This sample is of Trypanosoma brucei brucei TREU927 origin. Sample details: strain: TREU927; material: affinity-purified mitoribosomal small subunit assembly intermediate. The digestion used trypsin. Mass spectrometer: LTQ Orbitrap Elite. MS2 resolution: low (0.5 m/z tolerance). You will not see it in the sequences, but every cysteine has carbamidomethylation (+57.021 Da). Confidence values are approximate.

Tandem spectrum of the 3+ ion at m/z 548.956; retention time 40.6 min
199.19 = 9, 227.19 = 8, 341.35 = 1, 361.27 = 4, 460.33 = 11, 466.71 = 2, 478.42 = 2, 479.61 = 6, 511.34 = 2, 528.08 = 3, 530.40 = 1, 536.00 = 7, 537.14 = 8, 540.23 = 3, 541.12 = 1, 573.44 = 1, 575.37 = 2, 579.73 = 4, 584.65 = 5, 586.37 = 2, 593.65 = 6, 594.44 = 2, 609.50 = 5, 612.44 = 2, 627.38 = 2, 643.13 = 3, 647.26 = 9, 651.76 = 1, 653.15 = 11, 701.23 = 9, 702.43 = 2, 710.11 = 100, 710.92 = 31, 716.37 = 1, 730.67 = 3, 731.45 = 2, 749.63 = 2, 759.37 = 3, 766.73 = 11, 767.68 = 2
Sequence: ILNSFLHCSLVADR (firm)
Monoisotopic mass: 1643.8454 Da | Protein match: Uncharacterized protein (Tb11.55.0016, Q386Z1) | Protein's organism: Trypanosoma brucei | Neutral mass: 1643.846 Da | Order taken from the database: H7-S9, A12-R14
Annotation:
mz,ion
199.19,a2
227.19,b2
361.27,y3
460.33,y4
479.61,y8++
536.00,y9++
537.14,b9++
575.37,b5
593.65,b10++
609.50,y10++
643.13,b11++
653.15,y11++
701.23,y12-H2O++ or y12-NH3++
710.11,y12++
766.73,y13++